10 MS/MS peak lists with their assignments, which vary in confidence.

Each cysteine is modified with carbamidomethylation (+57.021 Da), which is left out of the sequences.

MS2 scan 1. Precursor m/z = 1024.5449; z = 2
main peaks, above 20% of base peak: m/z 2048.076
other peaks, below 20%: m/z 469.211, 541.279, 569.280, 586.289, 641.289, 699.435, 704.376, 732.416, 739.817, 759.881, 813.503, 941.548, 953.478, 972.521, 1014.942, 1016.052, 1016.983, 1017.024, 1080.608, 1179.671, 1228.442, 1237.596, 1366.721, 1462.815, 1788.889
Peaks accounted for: 469.21 b(5)-H2O; 586.29 b(6); 941.55 y(8); 972.52 y(18)-NH3++; 1462.82 y(13); 1788.89 b(17); 2048.08 precursor
Plausible peptides:
#1 SPSSQVPTSVHELRPADIK 0.60
Neutral mass: 2047.075 Da

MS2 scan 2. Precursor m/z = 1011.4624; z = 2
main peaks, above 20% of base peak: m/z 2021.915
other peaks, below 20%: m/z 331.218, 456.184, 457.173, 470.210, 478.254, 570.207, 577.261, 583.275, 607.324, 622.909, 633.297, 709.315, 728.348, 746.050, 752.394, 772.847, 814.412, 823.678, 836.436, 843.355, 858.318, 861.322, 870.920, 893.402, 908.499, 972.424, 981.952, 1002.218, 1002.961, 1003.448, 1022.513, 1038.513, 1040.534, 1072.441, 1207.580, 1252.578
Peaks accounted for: 331.22 y(2); 1002.96 precursor-NH3++; 1038.51 y(9); 2021.92 precursor
Plausible peptides:
#1 FFCLWDDSTSLFGDRR 0.60
Neutral mass: 2020.910 Da

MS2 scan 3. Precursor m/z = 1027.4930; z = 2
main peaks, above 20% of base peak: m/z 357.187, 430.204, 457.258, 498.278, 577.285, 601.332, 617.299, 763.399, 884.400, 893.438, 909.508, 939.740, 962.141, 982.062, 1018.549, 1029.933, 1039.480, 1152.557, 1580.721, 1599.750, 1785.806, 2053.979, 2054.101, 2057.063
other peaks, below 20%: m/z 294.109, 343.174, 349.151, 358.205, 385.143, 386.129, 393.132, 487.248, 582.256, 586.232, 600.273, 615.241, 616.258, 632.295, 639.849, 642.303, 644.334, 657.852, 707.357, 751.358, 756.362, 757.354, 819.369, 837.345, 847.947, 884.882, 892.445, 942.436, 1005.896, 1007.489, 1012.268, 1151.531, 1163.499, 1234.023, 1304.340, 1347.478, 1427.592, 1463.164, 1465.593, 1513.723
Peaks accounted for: 358.21 y(3); 487.25 y(4); 756.36 y(12)++; 763.40 y(6); 884.40 b(8)-H2O; 892.45 y(7); 1039.48 y(8); 1152.56 y(9); 1580.72 y(13)-H2O; 2053.98 precursor
Plausible peptides:
#1 GVIWSEETLM(ox)EYLENPK 0.90
Mods: oxidation on M10; Theoretical neutral mass: 2052.9714 Da; Precursor error: +0.0 ppm; Protein match: Cytochrome c, testis-specific (Cyct, P00015); Neutral mass: 2052.971 Da

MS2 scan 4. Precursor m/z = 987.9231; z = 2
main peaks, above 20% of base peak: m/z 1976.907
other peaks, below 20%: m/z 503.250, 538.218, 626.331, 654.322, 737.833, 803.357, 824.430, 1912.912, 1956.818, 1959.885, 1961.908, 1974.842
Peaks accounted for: 1974.84 precursor
Plausible peptides:
#1 EFTVNIMDTCERCDGK 0.60
Neutral mass: 1973.832 Da

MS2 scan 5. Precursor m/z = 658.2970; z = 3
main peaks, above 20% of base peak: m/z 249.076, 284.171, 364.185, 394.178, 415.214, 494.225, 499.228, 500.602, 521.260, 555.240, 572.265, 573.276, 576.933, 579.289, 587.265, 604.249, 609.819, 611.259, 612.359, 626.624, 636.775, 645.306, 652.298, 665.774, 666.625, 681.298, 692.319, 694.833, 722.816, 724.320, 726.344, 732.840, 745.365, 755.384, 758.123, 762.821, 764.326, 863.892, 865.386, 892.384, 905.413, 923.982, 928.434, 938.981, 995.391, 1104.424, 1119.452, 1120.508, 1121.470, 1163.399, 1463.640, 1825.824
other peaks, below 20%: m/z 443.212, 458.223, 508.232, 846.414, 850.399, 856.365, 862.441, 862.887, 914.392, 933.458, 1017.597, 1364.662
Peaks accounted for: 284.17 y(2); 394.18 b(3)-H2O; 415.21 y(3); 645.31 y(5); 652.30 precursor-H2O+++; 681.30 y(11)++; 722.82 y(12)-H2O++; 862.89 y(14)++; 1119.45 y(9); 1825.82 y(15)
Plausible peptides:
#1 FTYVTELNNDMETMHK 0.90
Mods: none; Theoretical neutral mass: 1971.8706 Da; Precursor error: -0.7 ppm; Protein match: Coiled-coil domain-containing protein 63 (Ccdc63, Q8CDV6); Neutral mass: 1971.869 Da

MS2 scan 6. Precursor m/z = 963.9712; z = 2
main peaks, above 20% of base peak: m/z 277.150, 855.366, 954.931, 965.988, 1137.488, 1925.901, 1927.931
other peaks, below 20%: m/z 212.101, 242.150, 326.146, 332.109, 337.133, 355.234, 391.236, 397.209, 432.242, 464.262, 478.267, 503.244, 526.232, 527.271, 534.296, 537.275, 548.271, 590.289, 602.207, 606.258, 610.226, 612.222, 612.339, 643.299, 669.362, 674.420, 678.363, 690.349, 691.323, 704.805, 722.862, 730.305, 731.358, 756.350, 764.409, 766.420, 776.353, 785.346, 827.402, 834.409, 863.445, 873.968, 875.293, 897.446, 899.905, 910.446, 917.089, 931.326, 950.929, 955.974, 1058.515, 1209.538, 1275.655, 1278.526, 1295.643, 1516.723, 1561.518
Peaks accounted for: 277.15 b(2); 537.28 y(4)
Plausible peptides:
#1 LYLCEFCLKYM(ox)KSR 0.60
Neutral mass: 1925.928 Da

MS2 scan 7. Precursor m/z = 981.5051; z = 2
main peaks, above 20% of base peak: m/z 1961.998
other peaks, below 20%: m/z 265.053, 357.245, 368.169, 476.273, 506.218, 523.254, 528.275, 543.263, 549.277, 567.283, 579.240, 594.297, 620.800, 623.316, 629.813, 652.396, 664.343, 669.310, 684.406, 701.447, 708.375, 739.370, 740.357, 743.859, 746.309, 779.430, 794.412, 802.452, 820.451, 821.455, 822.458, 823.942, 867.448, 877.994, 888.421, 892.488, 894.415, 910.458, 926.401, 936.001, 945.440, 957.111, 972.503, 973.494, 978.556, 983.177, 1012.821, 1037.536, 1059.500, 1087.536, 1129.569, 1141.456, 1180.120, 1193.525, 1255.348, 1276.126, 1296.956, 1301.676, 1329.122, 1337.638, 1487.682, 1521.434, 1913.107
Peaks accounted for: 476.27 y(4); 594.30 b(6)-NH3; 620.80 b(12)++; 740.36 b(7); 779.43 y(7); 867.45 y(16)-H2O++; 972.50 precursor-H2O++; 1962.00 precursor
Plausible peptides:
#1 (pyro)-QVGNKTECGLLGFVTDLK 0.60
Neutral mass: 1960.996 Da

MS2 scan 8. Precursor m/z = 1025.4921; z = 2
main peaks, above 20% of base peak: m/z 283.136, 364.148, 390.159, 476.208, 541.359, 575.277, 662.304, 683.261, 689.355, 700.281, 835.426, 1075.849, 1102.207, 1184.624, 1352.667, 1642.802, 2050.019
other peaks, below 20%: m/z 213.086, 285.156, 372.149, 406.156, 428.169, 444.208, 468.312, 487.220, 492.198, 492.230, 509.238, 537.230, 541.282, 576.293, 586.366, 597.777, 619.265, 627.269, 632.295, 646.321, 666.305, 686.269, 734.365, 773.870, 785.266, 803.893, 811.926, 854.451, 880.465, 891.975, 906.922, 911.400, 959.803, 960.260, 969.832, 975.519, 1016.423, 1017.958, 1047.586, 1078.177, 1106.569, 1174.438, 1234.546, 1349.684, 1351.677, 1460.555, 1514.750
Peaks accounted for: 372.15 b(4)-H2O; 390.16 b(4); 476.21 y(4); 537.23 b(5); 575.28 y(5); 683.26 b(6)-NH3; 700.28 b(6); 835.43 y(7); 1047.59 y(9); 1642.80 y(14)-H2O
Plausible peptides:
#1 TSNSFYTSDIVFIVEDGR 0.90
Mods: none; Theoretical neutral mass: 2048.9691 Da; Precursor error: +0.3 ppm; Protein match: Cation channel sperm-associated auxiliary subunit beta (Catsperb, A2RTF1); Neutral mass: 2048.970 Da

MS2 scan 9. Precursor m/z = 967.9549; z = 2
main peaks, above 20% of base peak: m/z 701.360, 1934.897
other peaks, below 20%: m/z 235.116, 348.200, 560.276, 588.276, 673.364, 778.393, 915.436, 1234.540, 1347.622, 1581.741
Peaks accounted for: 348.20 internal IPH; 588.28 b(5); 673.36 a(6); 701.36 b(6); 778.39 y(6); 1234.54 y(10); 1347.62 y(11); 1581.74 y(13); 1934.90 precursor
Plausible peptides:
#1 (pyro)-QEIPHIPDEDIVEMMR 0.90
Mods: cyclisation to pyroglutamate on the N-terminus; Theoretical neutral mass: 1933.8914 Da; Precursor error: +2.0 ppm; Protein match: Beta-defensin (Defb23, Q30KP0); Neutral mass: 1933.895 Da

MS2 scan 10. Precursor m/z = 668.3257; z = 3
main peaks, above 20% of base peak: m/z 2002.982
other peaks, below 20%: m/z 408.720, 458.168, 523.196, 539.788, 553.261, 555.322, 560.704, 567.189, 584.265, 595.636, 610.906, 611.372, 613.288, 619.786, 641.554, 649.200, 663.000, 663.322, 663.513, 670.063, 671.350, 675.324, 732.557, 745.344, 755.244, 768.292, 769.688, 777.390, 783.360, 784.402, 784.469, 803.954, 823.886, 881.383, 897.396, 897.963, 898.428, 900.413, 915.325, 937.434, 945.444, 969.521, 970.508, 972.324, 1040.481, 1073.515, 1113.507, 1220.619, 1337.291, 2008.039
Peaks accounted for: 555.32 b(5); 675.32 b(11)++; 783.36 y(6); 823.89 y(13)++; 897.40 y(7); 945.44 y(15)++; 969.52 b(8); 1220.62 b(10)
Plausible peptides:
#1 LSRPTDLWHNETSYQR 0.90
Mods: none; Theoretical neutral mass: 2001.9657 Da; Precursor error: -5.2 ppm; Protein match: Protein SPMIP3 (SPMIP3, Q9DAA7); Neutral mass: 2001.955 Da

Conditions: The sample originates from Mus musculus. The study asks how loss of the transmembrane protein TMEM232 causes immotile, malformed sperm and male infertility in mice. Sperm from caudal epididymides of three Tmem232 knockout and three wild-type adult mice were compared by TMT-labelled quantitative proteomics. Proteolytic enzyme: trypsin. These spectra were measured on timsTOF Pro. Processing: isotope clusters collapsed and converted to charge 1; other peaks left as measured.